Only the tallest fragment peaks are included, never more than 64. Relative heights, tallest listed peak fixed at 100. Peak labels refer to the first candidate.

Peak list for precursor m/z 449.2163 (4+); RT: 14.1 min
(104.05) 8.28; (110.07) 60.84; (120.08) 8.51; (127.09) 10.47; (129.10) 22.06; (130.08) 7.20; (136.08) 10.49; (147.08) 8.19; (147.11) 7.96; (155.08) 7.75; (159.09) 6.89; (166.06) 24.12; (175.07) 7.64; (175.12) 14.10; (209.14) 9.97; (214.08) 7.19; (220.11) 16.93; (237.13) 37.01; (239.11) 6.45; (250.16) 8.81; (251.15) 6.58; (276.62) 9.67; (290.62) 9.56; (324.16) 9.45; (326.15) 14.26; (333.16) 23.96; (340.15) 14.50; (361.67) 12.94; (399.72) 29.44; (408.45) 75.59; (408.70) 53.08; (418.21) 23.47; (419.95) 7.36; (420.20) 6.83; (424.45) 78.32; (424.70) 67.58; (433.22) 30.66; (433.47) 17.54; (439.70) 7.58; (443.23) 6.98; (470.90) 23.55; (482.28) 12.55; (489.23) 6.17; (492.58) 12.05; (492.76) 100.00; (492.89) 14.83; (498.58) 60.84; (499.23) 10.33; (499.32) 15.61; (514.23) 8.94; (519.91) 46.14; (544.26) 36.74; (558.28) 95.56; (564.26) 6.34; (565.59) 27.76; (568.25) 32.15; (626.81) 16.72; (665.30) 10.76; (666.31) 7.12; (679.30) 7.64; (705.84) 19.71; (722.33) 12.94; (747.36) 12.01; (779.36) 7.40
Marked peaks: 175.12 [y1]; 250.16 [y4++]; 399.72 [y7++]; 492.76 [y8++]; 558.28 [y9++]; 626.81 [y10++]; 418.21 [y10+++]; 705.84 [y12++]; 470.90 [y12+++]; 779.36 [y13++]; 519.91 [y13+++]; 565.59 [y14+++]; 424.45 [y14++++]; 237.13 [b2]; 679.30 [b6]; 340.15 [b6++]; 482.28 [y4-NH3]; 747.36 [y13-CH4SO++]; 209.14 [a2]; 433.22 [p-CH4SO++++]; 239.11 [internal TH]; 104.05 [imm. M]; 110.07 [imm. H]; 159.09 [imm. W]; 424.70 [y14++++ isotope]; 433.47 [p-CH4SO++++ isotope]
Best candidate: VHM[Oxidation]GTHMWNNAPARR
Confidence in the match: almost certain
Lower-ranked matches: -
Modifications: oxidation on M3
Calculated mass: 1792.8362 Da
Explained intensity: 56%
Bonds covered: 9 of 14
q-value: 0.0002
Neutral mass: 1792.836 Da
Order not shown by the fragments: G4-T5, N9-A11, P12-R14

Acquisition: Recorded for this sample: run type: standard; material: synthetic tryptic peptide pool. Acquisition details: instrument Orbitrap Fusion ETD, fragmentation HCD. These are synthetic peptides, not a digest.